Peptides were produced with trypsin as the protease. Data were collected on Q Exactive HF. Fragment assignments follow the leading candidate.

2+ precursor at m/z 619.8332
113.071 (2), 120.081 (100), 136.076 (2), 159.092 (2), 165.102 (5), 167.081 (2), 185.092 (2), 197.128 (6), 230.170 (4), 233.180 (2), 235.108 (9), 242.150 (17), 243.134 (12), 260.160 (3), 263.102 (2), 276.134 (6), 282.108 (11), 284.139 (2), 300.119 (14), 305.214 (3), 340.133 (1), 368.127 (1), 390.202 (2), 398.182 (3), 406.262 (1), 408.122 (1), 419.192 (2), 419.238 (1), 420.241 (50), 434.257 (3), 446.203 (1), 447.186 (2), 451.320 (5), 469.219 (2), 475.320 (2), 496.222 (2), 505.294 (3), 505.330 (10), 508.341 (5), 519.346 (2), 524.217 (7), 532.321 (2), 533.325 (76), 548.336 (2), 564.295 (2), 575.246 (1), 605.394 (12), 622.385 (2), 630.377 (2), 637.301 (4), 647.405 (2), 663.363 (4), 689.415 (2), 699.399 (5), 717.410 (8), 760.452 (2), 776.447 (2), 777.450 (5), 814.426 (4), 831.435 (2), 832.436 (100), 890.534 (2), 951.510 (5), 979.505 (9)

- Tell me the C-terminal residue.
  Leucine or isoleucine [L/I].

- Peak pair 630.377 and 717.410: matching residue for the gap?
  Measured gap 87.033 versus residue mass 87.032: a match to serine (S).

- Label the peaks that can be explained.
  260.160 -> y2+ | 420.241 -> b1+ | 533.325 -> b2+ | 630.377 -> b3+ | 717.410 -> b4+ | 832.436 -> b5+ | 979.505 -> b6+ | 242.150 -> y2-H2O+ | 243.134 -> y2-NH3+ | 390.202 -> y3-NH3+ | 699.399 -> b4-H2O+ | 814.426 -> b5-H2O+ | 505.330 -> a2+ | 689.415 -> a4+ | 951.510 -> a6+ | 167.081 -> internal PS-H2O | 185.092 -> internal PS | 235.108 -> internal DF-CO | 263.102 -> internal DF | 276.134 -> internal FQ | 282.108 -> internal PSD-H2O | 300.119 -> internal PSD | 447.186 -> internal PSDF | 575.246 -> internal PSDFQ | 120.081 -> Imm-F | 305.214 -> intact tag

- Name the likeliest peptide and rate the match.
  [+304.2071]-DIPSDFQL
Estimated confidence: very high, 99%
Likely interfering peptide: [+304.2071]-GSDVIIMLVGNK[+304.2071] (3+), giving 451.320 -> y1+ | 564.295 -> b3+ | 622.385 -> y3+ | 663.363 -> b4+ | 776.447 -> b5+